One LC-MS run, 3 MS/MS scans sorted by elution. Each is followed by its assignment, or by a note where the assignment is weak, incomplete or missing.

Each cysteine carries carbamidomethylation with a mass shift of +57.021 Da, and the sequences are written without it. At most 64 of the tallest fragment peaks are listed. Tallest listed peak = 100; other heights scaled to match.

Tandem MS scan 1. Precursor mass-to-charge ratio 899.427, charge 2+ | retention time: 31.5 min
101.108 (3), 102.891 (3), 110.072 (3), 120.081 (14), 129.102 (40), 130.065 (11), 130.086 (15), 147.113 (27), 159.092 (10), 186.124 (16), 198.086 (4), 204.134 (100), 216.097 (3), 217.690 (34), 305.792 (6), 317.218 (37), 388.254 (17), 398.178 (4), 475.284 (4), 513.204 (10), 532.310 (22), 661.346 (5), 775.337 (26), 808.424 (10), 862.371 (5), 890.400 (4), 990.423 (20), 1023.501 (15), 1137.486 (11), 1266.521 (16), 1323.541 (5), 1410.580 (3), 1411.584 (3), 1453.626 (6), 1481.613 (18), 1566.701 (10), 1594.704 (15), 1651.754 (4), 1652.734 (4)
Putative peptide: D(-h2o)SGRDYVSQFEGSALGK
Reliability: low
Not ruled out: DS(-h2o)GRDYVSQFEGSALGK [very low]; DSGRD(-h2o)YVSQFEGSALGK [very low]
The peaks do not settle the modification site.
Organism: Homo sapiens
Peak labels, taking the likeliest candidate:
imm. K	101.108
imm. F	120.081
y1-H2O	129.102
y1-NH3	130.086
y1	147.113
y2-H2O	186.124
internal SQ-H2O	198.086
y2	204.134
internal SQ	216.097
y3	317.218
y4	388.254
b4	398.178
y5	475.284
b5	513.204
y6	532.310
y7	661.346
b7	775.337
y8	808.424
b8	862.371
b9	990.423
y10	1023.501
b10	1137.486
b11	1266.521
b12	1323.541
b13	1410.580
b13 isotope	1411.584
a14	1453.626
b14	1481.613
a15	1566.701
b15	1594.704
b16	1651.754

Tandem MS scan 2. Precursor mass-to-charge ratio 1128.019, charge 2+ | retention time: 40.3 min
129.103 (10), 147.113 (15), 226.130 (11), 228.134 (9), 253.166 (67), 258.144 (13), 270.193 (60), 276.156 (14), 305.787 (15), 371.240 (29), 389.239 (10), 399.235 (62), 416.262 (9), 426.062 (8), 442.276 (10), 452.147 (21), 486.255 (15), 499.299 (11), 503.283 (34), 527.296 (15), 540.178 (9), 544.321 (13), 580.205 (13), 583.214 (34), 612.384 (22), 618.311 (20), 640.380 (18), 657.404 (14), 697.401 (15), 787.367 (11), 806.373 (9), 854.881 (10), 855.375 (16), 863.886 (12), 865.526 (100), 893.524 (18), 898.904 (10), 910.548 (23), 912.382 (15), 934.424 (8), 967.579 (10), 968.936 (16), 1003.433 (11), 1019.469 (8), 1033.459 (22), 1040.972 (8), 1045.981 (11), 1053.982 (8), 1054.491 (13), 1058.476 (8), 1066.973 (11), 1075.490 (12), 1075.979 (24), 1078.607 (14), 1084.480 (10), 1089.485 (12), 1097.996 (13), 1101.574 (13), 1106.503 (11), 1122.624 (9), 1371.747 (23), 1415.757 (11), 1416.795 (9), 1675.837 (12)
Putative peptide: LREQLGPVTQEFWDNLEK with an iron(III) ion in place of three protons (+52.911 Da); the site is not settled
Reliability: fairly high
Organism: Homo sapiens
Peak labels:
y1-H2O	129.103
y1	147.113
b2-NH3	253.166
y2-H2O	258.144
b2	270.193
y2	276.156
a3	371.240
y3	389.239
b3	399.235
y4-NH3	486.255
a4	499.299
y4	503.283
b4	527.296
a5	612.384
y5	618.311
b5	640.380
b6	697.401
y6-NH3	787.367
a8	865.526
b8	893.524
y7-NH3	934.424
b10	1122.624

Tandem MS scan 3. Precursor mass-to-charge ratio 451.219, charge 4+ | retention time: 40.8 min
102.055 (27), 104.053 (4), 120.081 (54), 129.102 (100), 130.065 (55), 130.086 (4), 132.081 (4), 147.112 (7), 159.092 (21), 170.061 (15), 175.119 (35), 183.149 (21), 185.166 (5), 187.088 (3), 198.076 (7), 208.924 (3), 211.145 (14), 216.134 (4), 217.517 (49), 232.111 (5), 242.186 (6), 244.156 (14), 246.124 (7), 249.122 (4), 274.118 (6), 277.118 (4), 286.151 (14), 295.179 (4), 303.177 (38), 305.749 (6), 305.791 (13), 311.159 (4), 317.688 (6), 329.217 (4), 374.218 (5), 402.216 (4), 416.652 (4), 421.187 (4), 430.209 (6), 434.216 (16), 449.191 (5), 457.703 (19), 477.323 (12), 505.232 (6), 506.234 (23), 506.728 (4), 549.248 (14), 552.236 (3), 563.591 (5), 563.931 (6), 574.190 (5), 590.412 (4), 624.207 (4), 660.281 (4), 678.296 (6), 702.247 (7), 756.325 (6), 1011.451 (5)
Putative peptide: LKSWFEPLVEDMQR and an aluminium ion in place of three protons (+23.958 Da), position not fixed by the fragments
Reliability: fairly high
Organism: Homo sapiens
Peak labels:
imm. E	102.055
imm. M	104.053
imm. F	120.081
imm. W	159.092
y1	175.119
b2	242.186
y2-NH3	286.151
y2	303.177
b3	329.217
internal KSW	402.216
internal SWF	421.187
y3	434.216
y7-NH3++	449.191
y7++	457.703
y8++	506.234
y4	549.248
y13+++	563.591
y13+++ isotope	563.931
y5	702.247
y8	1011.451

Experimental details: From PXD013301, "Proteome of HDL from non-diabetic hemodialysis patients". The material is from Homo sapiens. Recorded for this sample: material: HDL from plasma; clinical group: healthy control (potential kidney donor). Enzyme used for proteolysis: trypsin. These spectra were measured on Q Exactive.